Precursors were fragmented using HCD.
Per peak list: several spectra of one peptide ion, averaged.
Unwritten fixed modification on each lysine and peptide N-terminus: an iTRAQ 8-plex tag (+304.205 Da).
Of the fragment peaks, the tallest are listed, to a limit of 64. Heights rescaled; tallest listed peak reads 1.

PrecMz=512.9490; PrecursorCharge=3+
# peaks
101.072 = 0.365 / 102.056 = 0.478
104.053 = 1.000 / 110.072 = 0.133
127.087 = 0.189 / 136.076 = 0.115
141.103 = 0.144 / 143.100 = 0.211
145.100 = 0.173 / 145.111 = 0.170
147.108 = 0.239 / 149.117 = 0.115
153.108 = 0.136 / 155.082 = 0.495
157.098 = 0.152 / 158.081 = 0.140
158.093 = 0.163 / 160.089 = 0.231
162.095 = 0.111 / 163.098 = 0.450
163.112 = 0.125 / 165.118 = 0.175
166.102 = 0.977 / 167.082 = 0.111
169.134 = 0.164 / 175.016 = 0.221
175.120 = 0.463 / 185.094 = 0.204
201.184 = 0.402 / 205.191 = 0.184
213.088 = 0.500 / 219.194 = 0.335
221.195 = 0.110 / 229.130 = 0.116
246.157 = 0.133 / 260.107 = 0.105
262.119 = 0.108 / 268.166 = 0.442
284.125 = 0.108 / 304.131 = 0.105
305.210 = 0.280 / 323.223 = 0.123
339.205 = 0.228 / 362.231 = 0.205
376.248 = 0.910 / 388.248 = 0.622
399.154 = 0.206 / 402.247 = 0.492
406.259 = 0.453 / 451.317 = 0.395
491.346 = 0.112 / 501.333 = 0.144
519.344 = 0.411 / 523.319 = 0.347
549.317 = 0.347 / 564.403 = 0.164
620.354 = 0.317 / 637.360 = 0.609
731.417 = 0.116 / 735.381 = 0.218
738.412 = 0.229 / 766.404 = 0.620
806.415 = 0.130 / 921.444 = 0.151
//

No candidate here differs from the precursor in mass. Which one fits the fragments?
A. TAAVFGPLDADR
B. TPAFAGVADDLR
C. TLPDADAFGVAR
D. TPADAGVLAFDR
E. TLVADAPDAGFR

The peptide is TLPDADAFGVAR (C). Count the b and y ions that match: 2 for A, 2 for B, 10 for C, 2 for D and 3 for E.

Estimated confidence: near certain
Annotated peaks: y1-NH3 = 158.093, y1 = 175.120, y2-NH3 = 229.130, y2 = 246.157, int. PDA = 284.125, cleaved tag = 305.210, int. PDAD = 399.154, y4 = 402.247, b1 = 406.259, a2 = 491.346, b2-H2O = 501.333, b2 = 519.344, y5 = 549.317, y6 = 620.354, y7 = 735.381, y8 = 806.415, y9 = 921.444